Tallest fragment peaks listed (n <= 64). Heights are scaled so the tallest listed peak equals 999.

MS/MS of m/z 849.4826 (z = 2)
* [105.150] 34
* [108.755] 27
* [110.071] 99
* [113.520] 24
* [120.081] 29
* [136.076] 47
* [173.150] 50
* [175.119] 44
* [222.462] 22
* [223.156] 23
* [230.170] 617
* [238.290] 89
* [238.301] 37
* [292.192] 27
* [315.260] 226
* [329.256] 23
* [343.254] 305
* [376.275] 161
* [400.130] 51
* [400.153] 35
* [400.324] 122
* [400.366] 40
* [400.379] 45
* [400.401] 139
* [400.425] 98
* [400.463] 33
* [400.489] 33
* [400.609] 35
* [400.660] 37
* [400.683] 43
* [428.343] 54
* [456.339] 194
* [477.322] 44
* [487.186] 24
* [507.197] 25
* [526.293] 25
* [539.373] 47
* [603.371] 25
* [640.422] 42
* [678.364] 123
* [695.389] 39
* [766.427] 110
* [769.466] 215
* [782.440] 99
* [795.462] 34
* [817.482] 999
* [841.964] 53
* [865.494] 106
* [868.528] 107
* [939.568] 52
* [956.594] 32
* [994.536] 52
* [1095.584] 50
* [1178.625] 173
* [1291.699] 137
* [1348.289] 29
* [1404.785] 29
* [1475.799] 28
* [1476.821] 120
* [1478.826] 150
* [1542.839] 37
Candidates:
1) [TMT6plex]-LLM[Oxidation]TEVAW[Dioxidation]TK[TMT6plex]	0.90
Precursor error: +1.8 ppm; Share of listed intensity explained: 64%; Bond coverage: 9 of 9; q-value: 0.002; Protein: Insulin-degrading enzyme (Ide, P35559); Measured neutral mass: 1696.951 Da
Labelled peaks: 230.170 = intact tag | 315.260 = a1 | 343.254 = b1 | 376.275 = y1 | 428.343 = a2 | 456.339 = b2 | 477.322 = y2 | 539.373 = b3-CH4SO | 603.371 = b3 | 640.422 = b4-CH4SO | 695.389 = y3 | 766.427 = y4 | 769.466 = b5-CH4SO | 817.482 = parent-CH4SO^2+ | 865.494 = y5 | 868.528 = b6-CH4SO | 939.568 = b7-CH4SO | 994.536 = y6 | 1095.584 = y7 | 1178.625 = y8-CH4SO | 1291.699 = y9-CH4SO

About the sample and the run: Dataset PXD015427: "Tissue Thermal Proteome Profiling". Taxon: Rattus norvegicus. Protein cleavage by trypsin. The peptide ions were fragmented by HCD; the mass spectrometer was Q Exactive.